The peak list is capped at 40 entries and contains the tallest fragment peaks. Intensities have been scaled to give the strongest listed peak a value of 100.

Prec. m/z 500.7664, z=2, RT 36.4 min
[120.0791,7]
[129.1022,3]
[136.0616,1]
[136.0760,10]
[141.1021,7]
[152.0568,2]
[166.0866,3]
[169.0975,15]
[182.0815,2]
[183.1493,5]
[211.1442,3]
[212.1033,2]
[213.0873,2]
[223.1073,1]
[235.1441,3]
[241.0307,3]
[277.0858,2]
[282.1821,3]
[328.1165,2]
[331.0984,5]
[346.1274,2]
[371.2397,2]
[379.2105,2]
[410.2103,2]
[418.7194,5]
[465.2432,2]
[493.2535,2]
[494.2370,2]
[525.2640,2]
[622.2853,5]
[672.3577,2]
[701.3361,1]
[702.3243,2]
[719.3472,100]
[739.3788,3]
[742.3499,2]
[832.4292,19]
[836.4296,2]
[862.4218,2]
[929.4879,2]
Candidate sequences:
1. APLPQDRGF - 0.99
Modified residues: none
Chemical formula: C45H69N13O13
Error: +4.5 ppm
Explained intensity: 72%
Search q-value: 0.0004
Protein match: Sortilin-related receptor (SORL1, Q92673)
Species: Homo sapiens
Neutral mass: 999.518 Da
Order not fixed by the main ion series: P4-Q5
Fragment ions:
[120.0791,7] <imm F>
[129.1022,3] <?>
[136.0616,1] <?>
[136.0760,10] <?>
[141.1021,7] <a2>
[152.0568,2] <?>
[166.0866,3] <y1>
[169.0975,15] <b2>
[182.0815,2] <?>
[183.1493,5] <internal PL-CO>
[211.1442,3] <internal PL>
[212.1033,2] <?>
[213.0873,2] <?>
[223.1073,1] <y2>
[235.1441,3] <?>
[241.0307,3] <?>
[277.0858,2] <?>
[282.1821,3] <b3>
[328.1165,2] <?>
[331.0984,5] <?>
[346.1274,2] <?>
[371.2397,2] <?>
[379.2105,2] <y3>
[410.2103,2] <?>
[418.7194,5] <?>
[465.2432,2] <y8++>
[493.2535,2] <?>
[494.2370,2] <y4>
[525.2640,2] <?>
[622.2853,5] <?>
[672.3577,2] <?>
[701.3361,1] <y6-H2O>
[702.3243,2] <y6-NH3>
[719.3472,100] <y6>
[739.3788,3] <?>
[742.3499,2] <?>
[832.4292,19] <y7>
[836.4296,2] <?>
[862.4218,2] <?>
[929.4879,2] <y8>

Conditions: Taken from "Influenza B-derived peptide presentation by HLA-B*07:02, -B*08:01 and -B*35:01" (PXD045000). Sample species: Homo sapiens. Protease digestion: not performed. Mass spectrometer: Q Exactive.